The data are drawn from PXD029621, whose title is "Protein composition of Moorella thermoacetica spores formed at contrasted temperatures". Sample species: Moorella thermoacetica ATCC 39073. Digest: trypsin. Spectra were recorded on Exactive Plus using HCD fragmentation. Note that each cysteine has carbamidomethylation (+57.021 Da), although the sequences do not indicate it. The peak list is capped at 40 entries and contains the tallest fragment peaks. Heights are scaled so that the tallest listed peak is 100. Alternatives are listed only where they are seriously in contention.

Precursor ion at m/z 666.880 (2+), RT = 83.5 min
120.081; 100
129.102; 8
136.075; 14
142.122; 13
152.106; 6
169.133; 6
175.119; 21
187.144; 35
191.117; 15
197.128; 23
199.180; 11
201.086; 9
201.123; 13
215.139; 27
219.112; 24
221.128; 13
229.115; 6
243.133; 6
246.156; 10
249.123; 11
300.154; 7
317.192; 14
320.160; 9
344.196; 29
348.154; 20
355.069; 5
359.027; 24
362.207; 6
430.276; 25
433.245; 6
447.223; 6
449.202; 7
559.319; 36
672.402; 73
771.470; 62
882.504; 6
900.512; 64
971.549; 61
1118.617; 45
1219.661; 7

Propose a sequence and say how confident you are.
LTFAEVIELAAR
Confidence in the match: confident

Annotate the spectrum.
F immonium 120.081; y1 175.119; a2 187.144; internal-FA-CO 191.117; b2-H2O 197.128; internal-AE 201.086; b2 215.139; internal-FA 219.112; internal-TF-CO 221.128; internal-IE 243.133; y2 246.156; internal-TF 249.123; internal-AEV 300.154; y3 317.192; internal-TFA 320.160; b3-H2O 344.196; internal-FAE 348.154; b3 362.207; y4 430.276; b4 433.245; internal-FAEV 447.223; internal-TFAE 449.202; y5 559.319; y6 672.402; y7 771.470; y8-H2O 882.504; y8 900.512; y9 971.549; y10 1118.617; y11 1219.661